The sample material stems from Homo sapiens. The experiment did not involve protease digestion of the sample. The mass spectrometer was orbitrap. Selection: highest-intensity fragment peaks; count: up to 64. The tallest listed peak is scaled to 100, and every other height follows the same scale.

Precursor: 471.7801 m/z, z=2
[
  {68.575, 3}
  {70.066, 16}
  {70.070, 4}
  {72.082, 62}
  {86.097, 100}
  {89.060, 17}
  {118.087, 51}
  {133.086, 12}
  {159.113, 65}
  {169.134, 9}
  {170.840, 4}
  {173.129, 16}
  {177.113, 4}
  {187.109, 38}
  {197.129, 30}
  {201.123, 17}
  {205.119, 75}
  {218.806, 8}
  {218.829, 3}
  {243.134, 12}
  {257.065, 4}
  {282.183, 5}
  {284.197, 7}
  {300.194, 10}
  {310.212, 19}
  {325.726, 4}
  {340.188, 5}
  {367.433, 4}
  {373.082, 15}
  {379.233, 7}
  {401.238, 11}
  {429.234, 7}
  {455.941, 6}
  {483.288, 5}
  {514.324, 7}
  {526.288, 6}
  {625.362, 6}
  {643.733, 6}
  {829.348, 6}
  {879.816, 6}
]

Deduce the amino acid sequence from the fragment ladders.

Since the precursor at m/z 471.7801 has charge 2+, its neutral mass is 941.546 Da.

Here is the y series, read from the C-terminus and starting from water plus a proton (19.018):
y1 118.087: +99.069 = V
y2 205.119: +87.032 = S
y? 514.324: +309.205 = a gap, left open
MH+ exceeds the last y ion by 428.23, corresponding to a gap, left open

b ions in order from the N-terminus, measured from a proton (1.007):
b2 187.109: +186.102 = possibly S + V (order not shown)
b3 300.194: +113.085 = L/I
b4 429.234: +129.040 = E
b5 526.288: +97.054 = P
b6 625.362: +99.074 = V
Subtract the last b ion from the whole peptide (MH+, less water): 299.18 = possibly L/I + W (order not shown)

Given the precursor mass, the b ion at 625.362 and the y ion at 205.119 break bonds that are 113.08 apart: L/I

Result: <186.102>LEPVLSV, incomplete where a mass is shown. L = Leu or Ile.

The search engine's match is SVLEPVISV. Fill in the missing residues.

SV accounts for the 186.102 gap (calc. 186.100).
Peptide mass: 941.543 Da (calculated).

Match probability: 99%
Fragment matches:
70.066,Imm-P
72.082,Imm-V
86.097,Imm-L/I
118.087,y1
159.113,a2
169.134,int PV-28
173.129,int IS-28
187.109,b2
197.129,int PV
201.123,int IS
205.119,y2
243.134,int LE
282.183,b3-18
300.194,b3
310.212,int PVI
340.188,int LEP
429.234,b4
514.324,y5
526.288,b5
625.362,b6